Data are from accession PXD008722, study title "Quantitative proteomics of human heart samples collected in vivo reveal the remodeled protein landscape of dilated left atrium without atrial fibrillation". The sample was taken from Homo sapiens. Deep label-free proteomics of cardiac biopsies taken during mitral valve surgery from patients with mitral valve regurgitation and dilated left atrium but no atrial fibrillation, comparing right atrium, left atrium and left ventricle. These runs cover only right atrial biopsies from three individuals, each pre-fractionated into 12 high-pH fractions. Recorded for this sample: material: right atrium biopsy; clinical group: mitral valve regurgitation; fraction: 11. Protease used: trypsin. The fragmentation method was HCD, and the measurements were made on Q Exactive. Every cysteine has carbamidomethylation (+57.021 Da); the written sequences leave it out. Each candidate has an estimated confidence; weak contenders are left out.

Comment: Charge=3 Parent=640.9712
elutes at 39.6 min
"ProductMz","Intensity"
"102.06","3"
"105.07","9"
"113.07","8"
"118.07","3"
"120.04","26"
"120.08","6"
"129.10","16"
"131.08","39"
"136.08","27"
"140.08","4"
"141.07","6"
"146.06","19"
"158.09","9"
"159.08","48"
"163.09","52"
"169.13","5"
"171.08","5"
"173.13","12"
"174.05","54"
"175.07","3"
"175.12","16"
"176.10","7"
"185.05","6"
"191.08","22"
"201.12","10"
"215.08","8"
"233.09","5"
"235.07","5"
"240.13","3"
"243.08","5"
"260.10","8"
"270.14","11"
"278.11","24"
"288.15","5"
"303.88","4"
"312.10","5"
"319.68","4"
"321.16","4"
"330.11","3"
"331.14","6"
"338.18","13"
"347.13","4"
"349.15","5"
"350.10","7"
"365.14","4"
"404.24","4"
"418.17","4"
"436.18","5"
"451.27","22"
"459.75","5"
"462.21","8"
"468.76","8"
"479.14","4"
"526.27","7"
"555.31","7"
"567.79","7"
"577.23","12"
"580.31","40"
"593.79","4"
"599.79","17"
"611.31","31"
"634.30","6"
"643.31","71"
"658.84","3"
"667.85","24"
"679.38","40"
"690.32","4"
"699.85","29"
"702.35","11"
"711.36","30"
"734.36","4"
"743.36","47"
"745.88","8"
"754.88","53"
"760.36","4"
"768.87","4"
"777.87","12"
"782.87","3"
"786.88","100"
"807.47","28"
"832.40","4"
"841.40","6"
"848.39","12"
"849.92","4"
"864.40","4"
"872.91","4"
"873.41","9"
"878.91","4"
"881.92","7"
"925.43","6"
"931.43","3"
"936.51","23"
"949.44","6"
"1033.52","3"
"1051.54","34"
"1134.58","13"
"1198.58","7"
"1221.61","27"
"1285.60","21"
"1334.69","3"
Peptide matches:
#1 ASW[+3.9949]SSLSM[+15.9949]DEKVELYR: 90%
Modifications: oxidation to kynurenine on W3 and oxidation on M8
Bond coverage: 15 of 15
Source protein: Cytochrome c oxidase subunit 4 isoform 1, mitochondrial (COX4I1, P13073)
Residues: 68-83
Species: Homo sapiens
Neutral mass: 1919.892 Da
Residues the ladder does not order: none
Annotation:
* 102.06 = immonium E
* 131.08 = a2
* 136.08 = immonium Y
* 141.07 = b2-H2O
* 158.09 = y1-NH3
* 159.08 = b2
* 173.13 = internal SL-CO
* 175.07 = internal SS
* 175.12 = y1
* 201.12 = internal SL
* 235.07 = internal SM[+15.9949]
* 260.10 = internal SW[+3.9949]-H2O
* 270.14 = internal SSL-H2O
* 278.11 = internal SW[+3.9949]
* 288.15 = internal SSL
* 321.16 = a3
* 331.14 = b3-H2O
* 338.18 = y2
* 347.13 = internal SW[+3.9949]S-H2O
* 349.15 = b3
* 350.10 = internal SM[+15.9949]D
* 365.14 = internal SW[+3.9949]S
* 404.24 = y6++
* 418.17 = b4-H2O
* 436.18 = b4
* 451.27 = y3
* 459.75 = y7-H2O++
* 468.76 = y7++
* 479.14 = internal SM[+15.9949]DE
* 526.27 = y8++
* 567.79 = y9-CH4SO++
* 580.31 = y4
* 599.79 = y9++
* 611.31 = y10-CH4SO++
* 634.30 = y10-H2O++
* 643.31 = y10++
* 667.85 = y11-CH4SO++
* 679.38 = y5
* 699.85 = y11++
* 711.36 = y12-CH4SO++
* 734.36 = y12-H2O++
* 743.36 = y12++
* 754.88 = y13-CH4SO++
* 777.87 = y13-H2O++
* 786.88 = y13++
* 807.47 = y6
* 849.92 = y14-CH4SO++
* 872.91 = y14-H2O++
* 873.41 = y14-NH3++
* 881.92 = y14++
* 925.43 = y15++
* 936.51 = y7
* 1033.52 = y8-H2O
* 1051.54 = y8
* 1134.58 = y9-CH4SO
* 1198.58 = y9
* 1221.61 = y10-CH4SO
* 1285.60 = y10
* 1334.69 = y11-CH4SO